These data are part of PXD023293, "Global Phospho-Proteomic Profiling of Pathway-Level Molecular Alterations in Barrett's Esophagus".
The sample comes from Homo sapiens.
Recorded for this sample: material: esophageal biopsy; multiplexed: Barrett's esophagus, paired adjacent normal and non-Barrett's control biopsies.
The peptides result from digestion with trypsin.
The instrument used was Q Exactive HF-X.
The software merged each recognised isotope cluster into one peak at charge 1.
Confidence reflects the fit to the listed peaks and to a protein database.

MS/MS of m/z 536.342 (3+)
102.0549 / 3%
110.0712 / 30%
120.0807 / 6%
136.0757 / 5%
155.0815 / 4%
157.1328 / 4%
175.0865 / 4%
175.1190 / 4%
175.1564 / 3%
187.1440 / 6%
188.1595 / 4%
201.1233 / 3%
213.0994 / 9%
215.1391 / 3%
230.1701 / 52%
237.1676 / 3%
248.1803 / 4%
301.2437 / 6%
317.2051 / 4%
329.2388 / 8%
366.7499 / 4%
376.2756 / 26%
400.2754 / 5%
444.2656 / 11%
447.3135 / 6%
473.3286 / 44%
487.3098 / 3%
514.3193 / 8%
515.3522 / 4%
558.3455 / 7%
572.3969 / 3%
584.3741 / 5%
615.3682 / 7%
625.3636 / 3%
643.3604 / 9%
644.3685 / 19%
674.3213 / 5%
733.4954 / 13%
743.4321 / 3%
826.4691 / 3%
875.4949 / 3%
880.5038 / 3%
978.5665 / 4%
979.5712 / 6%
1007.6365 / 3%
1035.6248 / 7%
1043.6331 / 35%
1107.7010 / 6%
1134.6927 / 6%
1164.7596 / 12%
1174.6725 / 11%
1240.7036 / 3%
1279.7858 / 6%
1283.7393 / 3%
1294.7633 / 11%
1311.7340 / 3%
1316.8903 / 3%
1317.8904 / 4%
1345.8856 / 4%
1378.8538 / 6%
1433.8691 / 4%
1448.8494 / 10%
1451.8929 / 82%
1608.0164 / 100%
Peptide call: [+229.1629]-VDFSK[+229.1629]VPK[+229.1629]
Confidence: 0.98
Chemical formula: C67[13C]12H130N13[15N]3O18
Monoisotopic mass: 1606.0063 Da
Bonds covered: 5 of 7
Order not fixed by the main ion series: F3-K5
Assigned peaks: 230.17 (whole tag) | 473.33 (y2) | 376.28 (y1) | 444.27 (b2) | 329.24 (b1) | 1035.62 (b5) | 120.08 (F immonium) | 1134.69 (b6) | 301.24 (a1) | 237.17 (y2²⁺) | 572.40 (y3)